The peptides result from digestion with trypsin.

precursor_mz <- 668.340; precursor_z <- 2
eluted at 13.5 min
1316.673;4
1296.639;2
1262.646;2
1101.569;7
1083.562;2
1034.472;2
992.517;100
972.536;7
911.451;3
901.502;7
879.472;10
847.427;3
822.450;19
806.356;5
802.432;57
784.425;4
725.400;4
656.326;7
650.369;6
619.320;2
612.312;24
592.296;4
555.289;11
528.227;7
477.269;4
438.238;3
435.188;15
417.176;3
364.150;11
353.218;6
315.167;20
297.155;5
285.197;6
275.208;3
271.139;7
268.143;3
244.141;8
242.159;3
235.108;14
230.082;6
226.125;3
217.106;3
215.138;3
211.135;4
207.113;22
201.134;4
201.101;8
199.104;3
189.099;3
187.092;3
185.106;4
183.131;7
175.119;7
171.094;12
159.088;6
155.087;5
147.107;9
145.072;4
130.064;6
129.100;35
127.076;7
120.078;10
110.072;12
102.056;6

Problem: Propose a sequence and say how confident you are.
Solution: {"SFEAVPLDSDKK": "99%"}

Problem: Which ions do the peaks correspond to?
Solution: imm. E 102.056; imm. F 120.078; a2 207.113; b2 235.108; y2 275.208; b3 364.150; b4-18 417.176; b4 435.188; y4 477.269; int PLDSD 528.227; y5 592.296; int PLDSDK 656.326; y7-18 784.425; y7 802.432; y8 901.502; y9 972.536; y10-18 1083.562

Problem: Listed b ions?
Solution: b2, b3 and b4.

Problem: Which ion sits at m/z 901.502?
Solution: m/z: 901.502 | Ion: y8 | Description: the last 8 residues (VPLDSDKK), charge 1+

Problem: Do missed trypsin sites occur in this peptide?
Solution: Yes, 1; the enzyme did not cut after K11.

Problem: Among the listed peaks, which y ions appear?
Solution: y2, y4, y5, y7, y8 and y9.